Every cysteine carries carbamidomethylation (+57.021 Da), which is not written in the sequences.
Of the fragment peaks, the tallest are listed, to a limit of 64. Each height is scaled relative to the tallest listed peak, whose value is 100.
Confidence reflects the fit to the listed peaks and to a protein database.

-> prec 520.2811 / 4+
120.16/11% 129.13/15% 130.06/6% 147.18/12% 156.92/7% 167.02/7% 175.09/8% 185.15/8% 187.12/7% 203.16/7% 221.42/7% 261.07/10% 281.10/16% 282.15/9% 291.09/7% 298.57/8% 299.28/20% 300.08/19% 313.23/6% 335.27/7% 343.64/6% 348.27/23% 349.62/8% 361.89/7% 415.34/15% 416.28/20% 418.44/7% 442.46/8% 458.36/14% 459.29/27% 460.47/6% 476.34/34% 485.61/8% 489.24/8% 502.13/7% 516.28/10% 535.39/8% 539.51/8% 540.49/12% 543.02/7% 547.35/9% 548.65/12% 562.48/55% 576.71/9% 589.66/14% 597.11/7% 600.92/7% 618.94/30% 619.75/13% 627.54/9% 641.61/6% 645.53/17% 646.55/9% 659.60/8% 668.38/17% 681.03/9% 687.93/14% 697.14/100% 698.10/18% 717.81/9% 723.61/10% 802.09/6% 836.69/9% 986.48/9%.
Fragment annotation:
mz,ion
120.16,imm F
129.13,y(1)-H2O
147.18,y(1)
261.07,y(2)
348.27,y(3)
415.34,b(3)-H2O
416.28,b(3)-NH3
458.36,y(4)-H2O
459.29,y(4)-NH3 or b(12)-H2O^3
476.34,y(4)
562.48,b(9)^2
618.94,b(10)^2
645.53,b(5)
646.55,b(5)+i
687.93,b(12)-H2O^2
697.14,b(12)^2
717.81,y(13)^2
802.09,b(14)^2
986.48,b(8)
Candidates, best first: {"ERFPDVELHLVGPLQSNK": "99%"}
Molecular formula: C93H148N26O28; Monoisotopic mass: 2077.0956 Da; Matched intensity: 51%; Bonds covered: 9 of 17

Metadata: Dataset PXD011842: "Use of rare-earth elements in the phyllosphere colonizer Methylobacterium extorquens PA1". Sample species: Methylorubrum extorquens PA1. Cells lysed in 8 M urea by sonication, reduced with TCEP, alkylated with iodoacetamide, trypsin-digested, C18-desalted; nanoLC on a 50 cm EASY-Spray C18 column, Orbitrap Fusion DDA top-speed with HCD and ion-trap MS2. Sample conditions: strain: PA1; material: bacterial cells. Digestion enzyme: trypsin. Measured on Orbitrap Fusion (HCD). Expect fragment mass errors of up to 0.5 m/z.